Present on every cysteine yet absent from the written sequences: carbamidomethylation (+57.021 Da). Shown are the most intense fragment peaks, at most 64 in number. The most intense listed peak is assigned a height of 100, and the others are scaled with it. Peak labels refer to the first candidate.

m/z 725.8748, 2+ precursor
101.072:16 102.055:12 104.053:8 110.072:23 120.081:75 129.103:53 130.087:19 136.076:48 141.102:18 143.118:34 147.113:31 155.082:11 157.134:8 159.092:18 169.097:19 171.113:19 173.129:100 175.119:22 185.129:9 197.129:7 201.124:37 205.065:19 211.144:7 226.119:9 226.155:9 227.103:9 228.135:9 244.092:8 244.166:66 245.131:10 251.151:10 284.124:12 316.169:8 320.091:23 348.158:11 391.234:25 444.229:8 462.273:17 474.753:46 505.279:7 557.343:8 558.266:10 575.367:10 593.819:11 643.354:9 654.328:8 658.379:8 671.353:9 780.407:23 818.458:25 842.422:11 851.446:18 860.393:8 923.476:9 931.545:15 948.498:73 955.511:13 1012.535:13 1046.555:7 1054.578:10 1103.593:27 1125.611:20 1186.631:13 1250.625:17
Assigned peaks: 104.053 (immonium M) | 120.081 (immonium F) | 129.103 (y1-H2O) | 130.087 (y1-NH3) | 147.113 (y1) | 159.092 (immonium W) | 173.129 (a2) | 201.124 (b2) | 226.155 (y2-H2O) | 244.166 (y2) | 320.091 (internal M[Oxidation]GD) | 348.158 (b3) | 391.234 (y3) | 462.273 (y4) | 818.458 (y7) | 931.545 (y8) | 1046.555 (y9) | 1103.593 (y10) | 1186.631 (y11-CH4SO) | 1250.625 (y11)
Candidate sequences:
- TVM[Oxidation]GDLGWIAFPK - very high
Modifications: oxidation on M3 | Molecular formula: C68H103N15O18S | Calculated monoisotopic mass: 1449.7326 Da | Matched intensity: 47% | Bond coverage: 9 of 12 | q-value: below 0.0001
Another precursor seems to contribute: AVGPEITKTDLVPAFQNLMK [z=3] - 171.113 (b2) | 228.135 (b3) | 505.279 (y4) | 780.407 (y6) | 851.446 (y7) | 948.498 (y8) | 1012.535 (b10) | 1125.611 (b11)

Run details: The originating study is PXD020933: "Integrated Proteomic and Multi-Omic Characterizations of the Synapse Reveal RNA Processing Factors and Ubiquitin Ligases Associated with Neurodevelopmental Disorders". Organisms in this study: Homo sapiens and Mus musculus. Experimental condition: strain: hiPSC-derived induced neurons; material: induced neurons; time: 3 weeks; extract: postsynaptic density fraction. Proteolytic enzyme: trypsin. Mass spectrometer Q Exactive, fragmentation HCD.